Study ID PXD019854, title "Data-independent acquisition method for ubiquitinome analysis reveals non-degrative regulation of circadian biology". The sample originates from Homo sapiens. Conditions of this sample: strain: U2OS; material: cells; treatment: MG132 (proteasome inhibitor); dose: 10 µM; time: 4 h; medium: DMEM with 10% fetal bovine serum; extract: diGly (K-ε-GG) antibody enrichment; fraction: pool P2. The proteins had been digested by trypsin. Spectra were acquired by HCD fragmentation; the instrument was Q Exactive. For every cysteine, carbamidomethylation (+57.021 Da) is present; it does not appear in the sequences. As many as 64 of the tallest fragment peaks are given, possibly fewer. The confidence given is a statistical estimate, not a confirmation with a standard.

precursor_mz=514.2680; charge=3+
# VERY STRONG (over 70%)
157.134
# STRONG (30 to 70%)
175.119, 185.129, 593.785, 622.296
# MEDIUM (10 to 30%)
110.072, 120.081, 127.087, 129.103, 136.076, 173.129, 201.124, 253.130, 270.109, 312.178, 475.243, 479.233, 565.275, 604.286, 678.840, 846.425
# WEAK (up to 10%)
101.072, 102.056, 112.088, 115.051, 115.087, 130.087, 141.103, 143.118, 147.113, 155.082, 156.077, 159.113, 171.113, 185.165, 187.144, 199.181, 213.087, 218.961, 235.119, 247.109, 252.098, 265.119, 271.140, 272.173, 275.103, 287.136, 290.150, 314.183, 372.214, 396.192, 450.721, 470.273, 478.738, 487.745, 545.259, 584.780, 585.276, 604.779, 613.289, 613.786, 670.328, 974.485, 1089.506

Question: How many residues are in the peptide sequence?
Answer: Peptide length = 12 residues.

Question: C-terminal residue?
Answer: Arginine (R)

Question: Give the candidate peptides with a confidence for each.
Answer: ALIGPDQK[GG]EYHR (prob. 0.99)

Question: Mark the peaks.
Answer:
157.134,a2
622.296,y9 2+
593.785,y8 2+
185.129,b2
175.119,y1
604.286,y4
312.178,y2
475.243,y3
678.840,y10 2+
479.233,y6-NH3 2+
846.425,y5
136.076,Imm-Y
110.072,Imm-H
127.087,int(GP-CO)
270.109,int(GPD)
487.745,y6 2+
213.087,int(PD)
545.259,y7 2+
974.485,y6
155.082,int(GP)
613.786,y9-NH3 2+
478.738,y6-H2O 2+
1089.506,y7
613.289,y9-H2O 2+
171.113,int(IG)
101.072,Imm-Q
585.276,y8-NH3 2+
143.118,int(IG-CO)
102.056,Imm-E
584.780,y8-H2O 2+
670.328,y10-NH3 2+
112.088,Imm-R-NH3

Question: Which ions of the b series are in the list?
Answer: b2.

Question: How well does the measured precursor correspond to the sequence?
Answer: Compared with the calculated m/z (514.2671), the error amounts to +1.8 ppm.

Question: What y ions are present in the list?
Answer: y1, y2, y3, y4, y5, y6, y7, y8, y9 and y10.